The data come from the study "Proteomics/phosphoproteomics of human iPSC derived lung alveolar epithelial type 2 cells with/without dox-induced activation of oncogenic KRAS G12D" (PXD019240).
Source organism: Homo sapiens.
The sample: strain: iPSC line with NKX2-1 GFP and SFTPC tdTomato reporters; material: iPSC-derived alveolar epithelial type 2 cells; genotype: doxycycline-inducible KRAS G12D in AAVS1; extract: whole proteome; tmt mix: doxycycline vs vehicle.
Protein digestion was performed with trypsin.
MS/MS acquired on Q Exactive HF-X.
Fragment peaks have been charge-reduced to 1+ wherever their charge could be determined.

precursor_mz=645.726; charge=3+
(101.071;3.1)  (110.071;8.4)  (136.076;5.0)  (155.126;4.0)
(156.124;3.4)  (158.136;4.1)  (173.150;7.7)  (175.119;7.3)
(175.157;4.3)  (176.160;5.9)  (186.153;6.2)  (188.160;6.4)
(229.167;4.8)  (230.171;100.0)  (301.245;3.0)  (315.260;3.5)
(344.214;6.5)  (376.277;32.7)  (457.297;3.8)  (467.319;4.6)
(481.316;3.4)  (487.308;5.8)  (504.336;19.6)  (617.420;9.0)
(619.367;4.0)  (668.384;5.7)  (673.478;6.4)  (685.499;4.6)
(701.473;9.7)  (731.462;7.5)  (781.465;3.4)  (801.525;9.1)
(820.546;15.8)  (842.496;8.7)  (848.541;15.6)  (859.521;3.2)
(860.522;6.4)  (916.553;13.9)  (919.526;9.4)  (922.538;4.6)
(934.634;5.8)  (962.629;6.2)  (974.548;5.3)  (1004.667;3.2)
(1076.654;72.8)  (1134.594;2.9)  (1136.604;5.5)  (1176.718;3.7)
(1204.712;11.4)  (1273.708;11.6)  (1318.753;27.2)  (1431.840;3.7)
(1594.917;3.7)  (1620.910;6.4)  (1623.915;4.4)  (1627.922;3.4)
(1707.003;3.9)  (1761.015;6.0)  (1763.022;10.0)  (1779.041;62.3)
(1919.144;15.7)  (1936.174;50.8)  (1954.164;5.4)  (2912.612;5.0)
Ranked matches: {"[TMT6plex]-NK[TMT6plex]FLDQNLQK[TMT6plex]": "high"}
Calculated mass: 1934.1558 Da
Intensity explained: 51%
Backbone bonds with an ion: 9 of 9
Order not shown by the fragments: none
Fragment annotation:
(101.071;3.1)(Q immonium)  (110.071;8.4)(unassigned)  (136.076;5.0)(unassigned)  (155.126;4.0)(unassigned)
(156.124;3.4)(unassigned)  (158.136;4.1)(unassigned)  (173.150;7.7)(unassigned)  (175.119;7.3)(unassigned)
(175.157;4.3)(unassigned)  (176.160;5.9)(unassigned)  (186.153;6.2)(unassigned)  (188.160;6.4)(unassigned)
(229.167;4.8)(unassigned)  (230.171;100.0)(tag ion)  (301.245;3.0)(unassigned)  (315.260;3.5)(unassigned)
(344.214;6.5)(b1)  (376.277;32.7)(y1)  (457.297;3.8)(unassigned)  (467.319;4.6)(unassigned)
(481.316;3.4)(b4++)  (487.308;5.8)(y2-NH3)  (504.336;19.6)(y2)  (617.420;9.0)(y3)
(619.367;4.0)(unassigned)  (668.384;5.7)(unassigned)  (673.478;6.4)(a2)  (685.499;4.6)(unassigned)
(701.473;9.7)(b2)  (731.462;7.5)(y4)  (781.465;3.4)(unassigned)  (801.525;9.1)(unassigned)
(820.546;15.8)(a3)  (842.496;8.7)(y5-NH3)  (848.541;15.6)(b3)  (859.521;3.2)(y5)
(860.522;6.4)(unassigned)  (916.553;13.9)(unassigned)  (919.526;9.4)(unassigned)  (922.538;4.6)(unassigned)
(934.634;5.8)(unassigned)  (962.629;6.2)(unassigned)  (974.548;5.3)(y6)  (1004.667;3.2)(unassigned)
(1076.654;72.8)(b5)  (1134.594;2.9)(unassigned)  (1136.604;5.5)(unassigned)  (1176.718;3.7)(a6)
(1204.712;11.4)(b6)  (1273.708;11.6)(unassigned)  (1318.753;27.2)(b7)  (1431.840;3.7)(b8)
(1594.917;3.7)(unassigned)  (1620.910;6.4)(unassigned)  (1623.915;4.4)(unassigned)  (1627.922;3.4)(unassigned)
(1707.003;3.9)(unassigned)  (1761.015;6.0)(unassigned)  (1763.022;10.0)(unassigned)  (1779.041;62.3)(unassigned)
(1919.144;15.7)(unassigned)  (1936.174;50.8)(unassigned)  (1954.164;5.4)(unassigned)  (2912.612;5.0)(unassigned)